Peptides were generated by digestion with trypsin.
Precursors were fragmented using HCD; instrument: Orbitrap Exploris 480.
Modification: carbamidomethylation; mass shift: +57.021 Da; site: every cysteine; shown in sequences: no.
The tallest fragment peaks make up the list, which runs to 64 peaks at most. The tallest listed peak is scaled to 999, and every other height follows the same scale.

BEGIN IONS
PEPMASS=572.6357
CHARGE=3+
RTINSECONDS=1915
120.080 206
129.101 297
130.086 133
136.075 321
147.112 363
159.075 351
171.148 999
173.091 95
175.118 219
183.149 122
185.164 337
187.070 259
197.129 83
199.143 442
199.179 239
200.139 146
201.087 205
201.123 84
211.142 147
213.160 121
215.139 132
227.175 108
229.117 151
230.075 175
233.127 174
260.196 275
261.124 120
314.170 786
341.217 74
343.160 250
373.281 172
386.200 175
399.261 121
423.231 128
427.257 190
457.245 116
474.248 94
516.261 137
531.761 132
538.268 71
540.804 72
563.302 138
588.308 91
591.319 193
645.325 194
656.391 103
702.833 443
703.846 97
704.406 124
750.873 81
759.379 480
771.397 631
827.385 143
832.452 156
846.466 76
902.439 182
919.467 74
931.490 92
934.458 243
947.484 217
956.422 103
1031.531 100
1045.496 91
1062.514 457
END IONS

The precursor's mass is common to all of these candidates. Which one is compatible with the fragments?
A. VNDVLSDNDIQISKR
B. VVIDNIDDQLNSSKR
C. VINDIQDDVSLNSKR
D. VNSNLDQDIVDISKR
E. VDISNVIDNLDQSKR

B fits best. The matched b and y ions number 3 for A, 15 for B, 4 for C, 2 for D and 2 for E.

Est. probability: 99%
Fragment annotation: 171.148 a2, 175.118 y1, 199.143 b2, 343.160 internal IDN, 399.261 a4, 427.257 b4, 474.248 y8++, 531.761 y9++, 588.308 y10++, 591.319 y5, 645.325 y11++, 702.833 y12++, 704.406 y6, 750.873 y13-NH3++, 759.379 y13++, 771.397 b14++, 832.452 y7, 947.484 y8, 1045.496 y9-NH3, 1062.514 y9